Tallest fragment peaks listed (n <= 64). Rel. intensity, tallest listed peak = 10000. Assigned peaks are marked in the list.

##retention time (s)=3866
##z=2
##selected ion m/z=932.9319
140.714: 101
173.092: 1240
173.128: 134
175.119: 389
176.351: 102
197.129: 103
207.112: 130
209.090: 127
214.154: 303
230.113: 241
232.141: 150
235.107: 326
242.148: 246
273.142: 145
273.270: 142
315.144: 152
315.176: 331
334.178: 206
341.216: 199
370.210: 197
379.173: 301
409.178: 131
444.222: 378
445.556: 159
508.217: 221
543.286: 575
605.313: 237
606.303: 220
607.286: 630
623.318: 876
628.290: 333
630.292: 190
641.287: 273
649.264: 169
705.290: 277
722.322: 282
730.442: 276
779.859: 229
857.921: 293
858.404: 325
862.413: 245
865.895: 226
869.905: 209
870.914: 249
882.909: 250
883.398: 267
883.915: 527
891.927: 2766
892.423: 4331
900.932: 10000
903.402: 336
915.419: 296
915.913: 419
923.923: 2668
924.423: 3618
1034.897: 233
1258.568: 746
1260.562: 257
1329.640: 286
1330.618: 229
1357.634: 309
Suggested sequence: no confident match

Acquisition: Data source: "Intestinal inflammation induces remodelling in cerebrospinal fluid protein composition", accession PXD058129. Source species: Mus musculus. Mice with colitis induced by dextran sodium sulfate were compared with control mice to test how peripheral intestinal inflammation changes cerebrospinal fluid protein composition. Label-free proteomics was run on single-animal CSF samples. Enzymatic digestion was performed using trypsin. Source instrument: Q Exactive.